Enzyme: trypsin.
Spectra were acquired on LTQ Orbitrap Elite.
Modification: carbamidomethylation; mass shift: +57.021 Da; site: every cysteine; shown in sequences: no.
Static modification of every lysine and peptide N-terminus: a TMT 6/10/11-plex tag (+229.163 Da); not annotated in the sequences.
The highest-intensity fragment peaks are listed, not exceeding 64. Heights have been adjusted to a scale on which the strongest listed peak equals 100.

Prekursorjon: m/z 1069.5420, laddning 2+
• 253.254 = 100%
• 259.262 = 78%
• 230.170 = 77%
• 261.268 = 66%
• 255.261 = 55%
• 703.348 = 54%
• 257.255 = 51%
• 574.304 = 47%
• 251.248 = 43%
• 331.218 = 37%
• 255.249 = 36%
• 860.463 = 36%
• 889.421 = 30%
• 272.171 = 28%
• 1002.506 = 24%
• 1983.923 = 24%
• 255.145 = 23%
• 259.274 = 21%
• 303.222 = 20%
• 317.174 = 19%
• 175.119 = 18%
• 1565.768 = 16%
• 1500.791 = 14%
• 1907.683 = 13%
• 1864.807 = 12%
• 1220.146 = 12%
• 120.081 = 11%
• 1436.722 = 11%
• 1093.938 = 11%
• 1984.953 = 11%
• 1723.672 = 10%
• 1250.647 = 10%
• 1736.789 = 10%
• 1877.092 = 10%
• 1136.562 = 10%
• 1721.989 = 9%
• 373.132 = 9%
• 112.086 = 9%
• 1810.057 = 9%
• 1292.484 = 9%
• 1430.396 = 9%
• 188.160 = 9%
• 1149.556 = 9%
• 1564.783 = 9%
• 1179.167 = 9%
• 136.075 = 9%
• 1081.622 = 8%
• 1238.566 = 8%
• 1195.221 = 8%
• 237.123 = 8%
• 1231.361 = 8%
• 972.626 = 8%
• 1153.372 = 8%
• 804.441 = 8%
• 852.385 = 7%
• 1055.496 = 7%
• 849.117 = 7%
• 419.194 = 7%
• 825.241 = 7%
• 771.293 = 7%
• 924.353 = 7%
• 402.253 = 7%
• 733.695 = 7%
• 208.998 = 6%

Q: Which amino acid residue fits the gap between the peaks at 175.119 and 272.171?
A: The gap is 97.052, which matches proline (P), residue mass 97.053.

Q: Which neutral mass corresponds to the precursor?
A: Take the m/z, subtract 1.00728, multiply what remains by 2, and you get 2137.069 Da.

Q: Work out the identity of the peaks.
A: y1+ 175.119, y2+ 272.171, y8+ 860.463, y10+ 1136.562, y13+ 1564.783, b1+ 331.218, b2+ 402.253, b4+ 574.304, b5+ 703.348, b6+ 889.421, b7+ 1002.506, y2-NH3+ 255.145, a1+ 303.222, internal PGTY 419.194, imm. R-NH3 112.086, imm. F 120.081, imm. Y 136.075, whole tag 230.170

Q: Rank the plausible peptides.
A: TAGDEWLFEGPGTYIPR 0.99

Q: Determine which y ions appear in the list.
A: y1, y2, y8, y10 and y13.